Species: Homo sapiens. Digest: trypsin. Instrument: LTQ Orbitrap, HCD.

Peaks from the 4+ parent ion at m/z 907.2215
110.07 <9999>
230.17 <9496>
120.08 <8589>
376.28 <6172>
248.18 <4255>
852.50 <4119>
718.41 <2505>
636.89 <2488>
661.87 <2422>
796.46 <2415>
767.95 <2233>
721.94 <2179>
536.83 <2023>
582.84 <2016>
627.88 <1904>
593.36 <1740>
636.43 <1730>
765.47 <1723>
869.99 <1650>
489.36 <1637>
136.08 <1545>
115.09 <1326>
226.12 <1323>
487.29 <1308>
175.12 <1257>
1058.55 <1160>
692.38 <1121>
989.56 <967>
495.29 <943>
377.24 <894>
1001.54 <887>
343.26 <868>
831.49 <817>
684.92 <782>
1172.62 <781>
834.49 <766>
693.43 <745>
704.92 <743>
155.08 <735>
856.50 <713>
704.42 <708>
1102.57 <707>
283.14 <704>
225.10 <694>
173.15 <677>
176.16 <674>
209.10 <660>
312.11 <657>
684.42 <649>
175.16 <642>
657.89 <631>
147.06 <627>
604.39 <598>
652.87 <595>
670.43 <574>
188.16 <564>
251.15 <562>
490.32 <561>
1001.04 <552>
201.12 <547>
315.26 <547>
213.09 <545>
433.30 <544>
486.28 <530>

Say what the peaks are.
376.28 (y1), 489.36 (y2), 636.43 (y3), 765.47 (y4), 852.50 (y5), 989.56 (y6), 495.29 (y6++), 377.24 (b1), 490.32 (b2), 692.38 (b4), 582.84 (b6++), 661.87 (b8++), 718.41 (b9++), 767.95 (b10++), 796.46 (b11++), 869.99 (b12++), 1001.04 (b14++), 1058.55 (b15++), 834.49 (y5-H2O), 486.28 (y6-H2O++), 1172.62 (y8-NH3), 652.87 (b8-H2O++), 201.12 (internal-IS), 209.10 (internal-AH), 225.10 (internal-HS), 110.07 (imm. H), 120.08 (imm. F), 230.17 (cleaved tag), 1001.54 (b14++ M+1)

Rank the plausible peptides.
1. [+229.1629]-FISDK[+229.1629]DASIVGFFDDSFSEAHSEFLK[+229.1629] 99%

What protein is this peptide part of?
Protein disulfide-isomerase A3 (PDIA3, P30101), residues 148 to 173.